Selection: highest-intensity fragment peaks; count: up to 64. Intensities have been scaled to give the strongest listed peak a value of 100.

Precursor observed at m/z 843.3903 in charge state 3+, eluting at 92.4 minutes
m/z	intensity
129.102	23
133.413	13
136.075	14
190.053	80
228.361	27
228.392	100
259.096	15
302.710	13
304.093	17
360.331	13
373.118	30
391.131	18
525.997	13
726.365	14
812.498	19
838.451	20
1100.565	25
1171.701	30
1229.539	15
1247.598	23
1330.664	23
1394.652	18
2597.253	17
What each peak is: 190.053: b1, 373.118: b3-18, 1100.565: y8, 1330.664: y10-64, 1247.598: y9, 838.451: y6, 1394.652: y10, 391.131: b3, 304.093: b2
Suggested sequence: [Acetyl]-M[Oxidation]NSLSEANTKFM[Oxidation]FDLFQQFR
Confidence: high, 90%
Calculated monoisotopic mass: 2527.1512 Da; Intensity explained: 44%; Cleavages seen: 7 of 19; Order taken from the database: L4-K10, F13-D14, L15-R20

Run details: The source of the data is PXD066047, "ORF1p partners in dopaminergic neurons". Organisms in this study: Homo sapiens and Mus musculus. Recorded for this sample: material: differentiated dopaminergic neurons. The protein sample was treated with trypsin for digestion. How were the spectra acquired? On Orbitrap Exploris 480, using HCD.